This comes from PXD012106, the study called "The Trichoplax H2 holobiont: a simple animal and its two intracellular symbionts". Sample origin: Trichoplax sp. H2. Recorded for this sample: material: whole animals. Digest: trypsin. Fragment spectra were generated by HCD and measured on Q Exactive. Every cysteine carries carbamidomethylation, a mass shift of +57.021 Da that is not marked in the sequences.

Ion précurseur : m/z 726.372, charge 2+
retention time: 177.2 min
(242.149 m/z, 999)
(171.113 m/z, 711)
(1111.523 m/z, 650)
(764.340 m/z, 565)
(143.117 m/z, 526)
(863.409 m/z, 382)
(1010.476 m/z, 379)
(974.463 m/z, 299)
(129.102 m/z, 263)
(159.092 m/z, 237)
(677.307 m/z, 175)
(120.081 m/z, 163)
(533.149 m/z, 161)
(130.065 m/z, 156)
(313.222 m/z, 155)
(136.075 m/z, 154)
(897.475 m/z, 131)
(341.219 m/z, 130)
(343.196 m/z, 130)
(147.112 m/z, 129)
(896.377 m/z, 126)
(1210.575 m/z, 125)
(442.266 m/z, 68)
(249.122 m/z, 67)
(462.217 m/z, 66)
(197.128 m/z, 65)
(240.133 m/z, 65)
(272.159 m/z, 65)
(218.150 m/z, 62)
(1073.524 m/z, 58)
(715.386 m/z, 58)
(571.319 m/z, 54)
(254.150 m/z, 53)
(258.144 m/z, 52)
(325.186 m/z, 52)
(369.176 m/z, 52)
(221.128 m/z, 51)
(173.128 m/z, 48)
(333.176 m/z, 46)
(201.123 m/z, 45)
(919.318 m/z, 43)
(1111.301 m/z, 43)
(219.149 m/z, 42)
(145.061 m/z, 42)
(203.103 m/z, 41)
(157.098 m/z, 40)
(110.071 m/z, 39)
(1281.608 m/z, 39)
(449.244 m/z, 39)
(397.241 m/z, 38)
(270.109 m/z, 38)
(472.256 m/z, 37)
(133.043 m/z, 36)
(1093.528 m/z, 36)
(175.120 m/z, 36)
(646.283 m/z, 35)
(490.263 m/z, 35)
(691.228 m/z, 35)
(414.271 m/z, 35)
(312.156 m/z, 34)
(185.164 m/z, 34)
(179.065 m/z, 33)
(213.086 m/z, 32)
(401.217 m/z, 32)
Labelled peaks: 147.112 (y1 +K) | 218.150 (y2 +A) | 333.176 (y3 +D) | 462.217 (y4 +E) | 677.307 (y6 +SQ) | 764.340 (y7 +S) | 863.409 (y8 +V) | 1010.476 (y9 +F) | 1111.523 (y10 +T) | 171.113 (b2 +GL) | 242.149 (b3 +A) | 341.219 (b4 +V) | 442.266 (b5 +T) | 129.102 (y1-H2O) | 201.123 (y2-NH3) | 571.319 (b6-H2O) | 143.117 (a2) | 313.222 (a4) | 414.271 (a5) | 221.128 (internal-TF-CO) | 249.122 (internal-TF) | 254.150 (internal-AVT-H2O) | 272.159 (internal-AVT) | 120.081 (immonium F)
Shortlist:
- GLAVTFVSSQEDAK (0.99)
Modifications: none | Chemical formula: C63H102N16O23 | Calculated mass: 1450.7304 Da | Share of listed intensity explained: 67% | Observed mass: 1450.729 Da